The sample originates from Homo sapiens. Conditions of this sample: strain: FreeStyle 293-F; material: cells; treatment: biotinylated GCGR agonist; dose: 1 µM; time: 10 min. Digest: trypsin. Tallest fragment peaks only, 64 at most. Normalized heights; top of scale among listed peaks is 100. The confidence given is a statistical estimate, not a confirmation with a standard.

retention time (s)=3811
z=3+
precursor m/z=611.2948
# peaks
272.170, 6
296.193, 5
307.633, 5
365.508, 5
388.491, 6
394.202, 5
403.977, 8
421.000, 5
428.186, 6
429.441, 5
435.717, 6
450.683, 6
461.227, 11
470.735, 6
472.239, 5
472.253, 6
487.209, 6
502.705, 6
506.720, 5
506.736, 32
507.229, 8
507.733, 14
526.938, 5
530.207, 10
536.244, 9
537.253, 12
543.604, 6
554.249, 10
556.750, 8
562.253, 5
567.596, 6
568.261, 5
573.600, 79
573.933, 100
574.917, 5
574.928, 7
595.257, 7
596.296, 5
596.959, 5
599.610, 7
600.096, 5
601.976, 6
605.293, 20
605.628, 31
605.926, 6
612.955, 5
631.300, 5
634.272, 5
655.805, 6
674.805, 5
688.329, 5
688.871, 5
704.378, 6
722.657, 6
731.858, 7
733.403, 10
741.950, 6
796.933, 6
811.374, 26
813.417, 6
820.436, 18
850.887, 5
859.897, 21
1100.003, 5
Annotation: 272.17 [y2] | 733.40 [y7] | 820.44 [y8] | 487.21 [y9 2+] | 811.37 [y14 2+] | 859.90 [y15 2+] | 573.60 [y15 3+] | 850.89 [y15-H2O 2+] | 605.29 [p-H2O 3+] | 605.63 [p-NH3 3+] | 573.93 [y15 3+ iso1]
Sequence: LPC[Carbamidomethyl]IYLVDSGGAYLPR + a calcium ion in place of two protons (+37.947 Da) (site open) (confidence 0.40)
Observed mass: 1830.863 Da